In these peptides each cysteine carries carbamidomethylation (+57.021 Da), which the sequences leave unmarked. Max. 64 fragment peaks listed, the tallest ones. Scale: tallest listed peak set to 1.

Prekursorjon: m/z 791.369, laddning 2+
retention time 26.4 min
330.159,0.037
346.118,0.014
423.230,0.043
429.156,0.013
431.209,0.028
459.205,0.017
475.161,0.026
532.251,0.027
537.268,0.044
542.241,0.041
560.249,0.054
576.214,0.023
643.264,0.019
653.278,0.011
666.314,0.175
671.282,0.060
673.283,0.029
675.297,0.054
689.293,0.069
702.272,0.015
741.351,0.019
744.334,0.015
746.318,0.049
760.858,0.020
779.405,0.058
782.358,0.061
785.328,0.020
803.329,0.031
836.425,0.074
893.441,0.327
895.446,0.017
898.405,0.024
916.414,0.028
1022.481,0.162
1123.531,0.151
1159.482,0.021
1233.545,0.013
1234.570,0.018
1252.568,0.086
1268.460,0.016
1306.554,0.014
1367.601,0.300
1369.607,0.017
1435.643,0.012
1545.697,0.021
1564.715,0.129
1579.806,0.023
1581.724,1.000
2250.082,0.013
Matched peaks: 423.230 y3, 537.268 y4, 666.314 y5, 779.405 y6, 836.425 y7, 893.441 y8, 1022.481 y9, 1123.531 y10, 1252.568 y11, 1367.601 y12, 330.159 b3, 459.205 b4, 560.249 b5, 689.293 b6, 746.318 b7, 803.329 b8, 916.414 b9, 1159.482 b11, 1306.554 b12, 1234.570 y11-H2O, 675.297 y12-H2O²⁺, 542.241 b5-H2O, 671.282 b6-H2O, 785.328 b8-H2O, 898.405 b9-H2O, 431.209 a4, 782.358 parent-H2O²⁺, 1581.724 parent, 475.161 DETE internal
Best match: TIDETEGGIENFTR
Confidence: high
Matched intensity: 87%; Protein: 1,4-alpha-glucan-branching enzyme (PDIGIT_LOCUS4141, A0A9W4U7Z1); Residues: 53-66; Organism: Periconia digitata; Neutral mass: 1580.723 Da; Order taken from the database: T1-I2, T13-R14

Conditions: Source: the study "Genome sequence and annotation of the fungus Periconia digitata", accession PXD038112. Sample: Periconia digitata. Experimental condition: strain: Y3 (CNCM I-4278); material: mycelium. The proteins underwent trypsin digestion. The instrument in this experiment was timsTOF Pro.